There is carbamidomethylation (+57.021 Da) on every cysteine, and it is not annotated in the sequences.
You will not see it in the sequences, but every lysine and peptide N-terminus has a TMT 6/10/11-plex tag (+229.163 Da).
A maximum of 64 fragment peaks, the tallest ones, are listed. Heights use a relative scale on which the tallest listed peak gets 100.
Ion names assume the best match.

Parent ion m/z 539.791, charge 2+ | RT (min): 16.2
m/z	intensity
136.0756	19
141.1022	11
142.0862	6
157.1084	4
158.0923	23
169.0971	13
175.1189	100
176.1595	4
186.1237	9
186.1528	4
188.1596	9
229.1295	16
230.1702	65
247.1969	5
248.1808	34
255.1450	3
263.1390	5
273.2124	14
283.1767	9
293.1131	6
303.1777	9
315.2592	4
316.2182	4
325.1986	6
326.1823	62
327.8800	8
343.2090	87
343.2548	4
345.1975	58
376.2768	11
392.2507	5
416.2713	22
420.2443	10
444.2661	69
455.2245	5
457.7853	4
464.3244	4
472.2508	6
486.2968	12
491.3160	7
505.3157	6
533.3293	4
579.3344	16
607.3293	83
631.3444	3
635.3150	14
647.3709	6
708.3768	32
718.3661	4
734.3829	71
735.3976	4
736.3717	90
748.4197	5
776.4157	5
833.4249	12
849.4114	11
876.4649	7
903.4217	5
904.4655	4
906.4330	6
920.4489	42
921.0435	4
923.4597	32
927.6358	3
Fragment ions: 175.12 (y1 +R) | 343.21 (y3 +PA) | 472.25 (y4 +E) | 635.32 (y5 +Y) | 734.38 (y6 +V) | 345.20 (b1 +D) | 444.27 (b2 +V) | 607.33 (b3 +Y) | 736.37 (b4 +E) | 833.42 (b5 +P) | 904.47 (b6 +A) | 157.11 (y1-H2O) | 158.09 (y1-NH3) | 229.13 (y2-NH3) | 325.20 (y3-H2O) | 326.18 (y3-NH3) | 455.22 (y4-NH3) | 718.37 (b4-H2O) | 416.27 (a2) | 579.33 (a3) | 708.38 (a4) | 876.46 (a6) | 141.10 (internal PA-CO) | 169.10 (internal PA) | 263.14 (internal VY) | 293.11 (internal YE) | 136.08 (imm Y) | 230.17 (cleaved tag)
Match: DVYEPAR
Confidence: 0.99
PTMs: only the fixed ones; Calculated monoisotopic mass: 1077.5658 Da; Matched intensity: 74%; Taxon: Rattus norvegicus; Precursor neutral mass: 1077.567 Da; Order not shown by the fragments: none

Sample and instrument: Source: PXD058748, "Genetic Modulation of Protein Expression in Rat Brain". Organism(s): Rattus norvegicus. Sample conditions: material: whole brain. Enzymatic digestion was performed using trypsin. Acquisition: HCD on Orbitrap Fusion.